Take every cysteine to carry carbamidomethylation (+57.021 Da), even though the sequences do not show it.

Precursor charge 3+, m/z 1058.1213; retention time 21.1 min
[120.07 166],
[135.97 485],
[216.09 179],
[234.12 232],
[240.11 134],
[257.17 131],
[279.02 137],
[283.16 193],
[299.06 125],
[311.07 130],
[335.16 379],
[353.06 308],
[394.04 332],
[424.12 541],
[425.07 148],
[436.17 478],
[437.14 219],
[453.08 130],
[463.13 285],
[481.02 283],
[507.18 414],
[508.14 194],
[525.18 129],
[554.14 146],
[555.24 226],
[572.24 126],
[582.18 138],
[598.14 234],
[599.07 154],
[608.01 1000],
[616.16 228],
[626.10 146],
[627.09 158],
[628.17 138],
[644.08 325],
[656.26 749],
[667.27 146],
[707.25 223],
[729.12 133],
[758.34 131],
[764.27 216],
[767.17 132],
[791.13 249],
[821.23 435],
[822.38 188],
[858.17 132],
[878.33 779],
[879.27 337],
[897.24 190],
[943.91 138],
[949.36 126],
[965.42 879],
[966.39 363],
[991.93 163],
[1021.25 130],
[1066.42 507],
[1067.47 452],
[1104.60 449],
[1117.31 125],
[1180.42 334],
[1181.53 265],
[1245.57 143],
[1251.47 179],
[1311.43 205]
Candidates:
1. YDDSYFTENEDAGNQTAANTSGGGVTATTSK (99%)
Molecular formula: C130H194N36O57
Calculated mass: 3171.3389 Da
Matched intensity: 64%
Bonds covered: 20 of 30
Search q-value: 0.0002
Precursor neutral mass: 3171.342 Da
Order not fixed by the main ion series: Y1-D2, T7-E8, N9-D11, A12-A17, S30-K31
Marked peaks: 234.12 y2, 335.16 y3, 436.17 y4, 507.18 y5, 608.01 y6, 707.25 y7, 764.27 y8, 821.23 y9, 878.33 y10, 965.42 y11, 1066.42 y12, 1180.42 y13, 1251.47 y14, 897.24 y20^2, 279.02 b2, 394.04 b3, 481.02 b4, 644.08 b5, 791.13 b6, 1021.25 b8, 1104.60 b20^2, 216.09 y2-18, 463.13 b4-18, 626.10 b5-18, 1117.31 b9-18, 453.08 a4, 616.16 a5, 120.07 F immonium, 135.97 Y immonium, 822.38 y9 iso1, 879.27 y10 iso1, 966.39 y11 iso1, 1181.53 y13 iso1

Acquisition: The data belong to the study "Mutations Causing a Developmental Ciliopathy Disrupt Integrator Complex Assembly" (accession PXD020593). Species in the dataset: Drosophila melanogaster and Homo sapiens. The protease here was trypsin. The instrument used was Orbitrap Fusion. Fragment tolerance: 0.5 m/z.